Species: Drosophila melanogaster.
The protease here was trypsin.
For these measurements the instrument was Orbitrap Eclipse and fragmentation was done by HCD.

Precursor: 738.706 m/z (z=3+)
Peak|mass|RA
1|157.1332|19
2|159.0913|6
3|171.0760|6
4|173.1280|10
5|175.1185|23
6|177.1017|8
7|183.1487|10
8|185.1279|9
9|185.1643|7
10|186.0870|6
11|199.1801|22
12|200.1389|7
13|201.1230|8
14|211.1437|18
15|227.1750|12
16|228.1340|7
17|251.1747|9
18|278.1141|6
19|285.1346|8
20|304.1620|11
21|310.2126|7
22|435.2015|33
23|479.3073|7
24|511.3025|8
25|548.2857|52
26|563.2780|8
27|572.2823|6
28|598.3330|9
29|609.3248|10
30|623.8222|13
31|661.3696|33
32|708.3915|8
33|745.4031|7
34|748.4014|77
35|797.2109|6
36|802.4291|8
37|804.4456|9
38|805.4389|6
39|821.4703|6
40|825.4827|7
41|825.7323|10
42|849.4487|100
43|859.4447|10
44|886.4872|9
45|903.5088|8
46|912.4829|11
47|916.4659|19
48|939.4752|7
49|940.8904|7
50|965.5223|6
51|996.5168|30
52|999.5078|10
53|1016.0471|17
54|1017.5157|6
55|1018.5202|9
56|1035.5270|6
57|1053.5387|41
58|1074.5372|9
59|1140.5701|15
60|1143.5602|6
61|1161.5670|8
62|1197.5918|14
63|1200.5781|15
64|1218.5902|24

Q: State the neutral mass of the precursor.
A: (m/z − 1.00728) × 3 = 2213.096 Da.

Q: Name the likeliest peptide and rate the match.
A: LIFHSFGGGTGSGFTSLLMER [confident, 99%]

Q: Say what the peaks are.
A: {"173.13": "internal SL-CO", "175.12": "y1", "199.18": "a2", "201.12": "internal SL", "227.18": "b2", "285.13": "internal FH", "304.16": "y2", "435.20": "y3", "511.30": "b4", "548.29": "y4", "572.28": "b12-H2O 2+", "598.33": "b5", "661.37": "y5", "745.40": "b6", "748.40": "y6", "802.43": "b7", "849.45": "y7", "859.44": "b8", "916.47": "b9", "996.52": "y8", "999.51": "b10-H2O", "1017.52": "b10", "1035.53": "y9-H2O", "1053.54": "y9", "1074.54": "b11", "1140.57": "y10", "1143.56": "b12-H2O", "1161.57": "b12", "1197.59": "y11", "1200.58": "b13-H2O", "1218.59": "b13"}

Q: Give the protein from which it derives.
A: Tubulin alpha-3 chain (alphaTub84D, P06605), residues 136 to 156 (shared; other genes: 9).

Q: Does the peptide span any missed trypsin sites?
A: Zero.

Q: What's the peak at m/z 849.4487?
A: m/z 849.4487 is labelled y7, which refers to the last 7 residues (TSLLMER), charge 1+.

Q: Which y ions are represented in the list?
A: y1, y2, y3, y4, y5, y6, y7, y8, y9, y10 and y11.